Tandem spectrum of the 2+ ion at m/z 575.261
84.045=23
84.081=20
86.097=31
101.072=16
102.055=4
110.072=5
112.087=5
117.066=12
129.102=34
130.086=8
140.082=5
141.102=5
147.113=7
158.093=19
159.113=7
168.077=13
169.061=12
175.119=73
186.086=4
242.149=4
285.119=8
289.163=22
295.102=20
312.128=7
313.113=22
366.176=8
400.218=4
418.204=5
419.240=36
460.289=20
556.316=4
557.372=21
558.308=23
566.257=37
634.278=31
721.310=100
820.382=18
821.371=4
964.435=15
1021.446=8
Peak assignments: 721.310 = y_6; 175.119 = y_1; 566.257 = p-H2O^2; 634.278 = y_5; 84.045 = immonium E-H2O; 313.113 = b_4-NH3; 289.163 = y_2; 158.093 = a_2; 820.382 = y_7; 101.072 = a_1; 964.435 = y_9; 168.077 = b_2-H2O; 169.061 = b_2-NH3; 1021.446 = y_10; 312.128 = b_4-H2O; 112.087 = immonium R-NH3; 418.204 = y_3; 186.086 = b_2; 102.055 = immonium E
ID: QGGSVSSEENR (confidence 0.99)
Modified residues: none
Calculated mass: 1148.5058 Da
Matched intensity: 60%
Bond coverage: 8 of 10
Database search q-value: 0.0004
Observed mass: 1148.507 Da
Order not fixed by the main ion series: G3-S4, S7-E8

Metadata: Organism: Leishmania mexicana MHOM/GT/2001/U1103. The sample: run type: fraction series; time: promastigote stage; material: deflagellated cell bodies; extract: detergent-soluble (1% octylglucoside supernatant); fraction: gel slice 3. The proteins were cleaved with trypsin. Tandem mass spectra were obtained on Q Exactive.